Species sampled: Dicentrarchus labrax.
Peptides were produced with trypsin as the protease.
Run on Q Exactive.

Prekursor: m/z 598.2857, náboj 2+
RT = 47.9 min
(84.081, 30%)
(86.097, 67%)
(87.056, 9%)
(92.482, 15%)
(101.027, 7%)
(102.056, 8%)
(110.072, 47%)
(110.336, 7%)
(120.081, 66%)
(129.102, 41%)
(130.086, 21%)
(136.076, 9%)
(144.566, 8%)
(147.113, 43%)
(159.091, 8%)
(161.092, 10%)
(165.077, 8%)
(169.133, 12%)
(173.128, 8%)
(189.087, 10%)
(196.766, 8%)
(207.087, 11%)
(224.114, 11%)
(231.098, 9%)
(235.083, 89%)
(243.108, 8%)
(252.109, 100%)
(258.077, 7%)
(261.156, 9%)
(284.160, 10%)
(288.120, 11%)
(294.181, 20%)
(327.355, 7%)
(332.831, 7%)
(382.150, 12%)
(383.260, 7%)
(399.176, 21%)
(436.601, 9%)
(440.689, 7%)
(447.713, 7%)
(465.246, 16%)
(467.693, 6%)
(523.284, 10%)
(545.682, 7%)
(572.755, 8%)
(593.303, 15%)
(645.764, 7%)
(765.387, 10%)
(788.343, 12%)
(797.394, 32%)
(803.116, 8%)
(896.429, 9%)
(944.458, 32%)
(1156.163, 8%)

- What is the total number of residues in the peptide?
  Residue count: 11.

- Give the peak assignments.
  147.113 → y1 +K
294.181 → y2 +F
465.246 → y4 +GN
593.303 → y6 +GA
797.394 → y8 +GF
944.458 → y9 +F
252.109 → b2 +NH
399.176 → b3 +F
788.343 → b8
129.102 → y1-18
130.086 → y1-17
235.083 → b2-17
382.150 → b3-17
87.056 → a1
224.114 → a2
243.108 → int AGN
84.081 → imm K-17
110.072 → imm H
120.081 → imm F

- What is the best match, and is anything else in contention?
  {"NHFGFGAGNFK": "near certain, 99%"}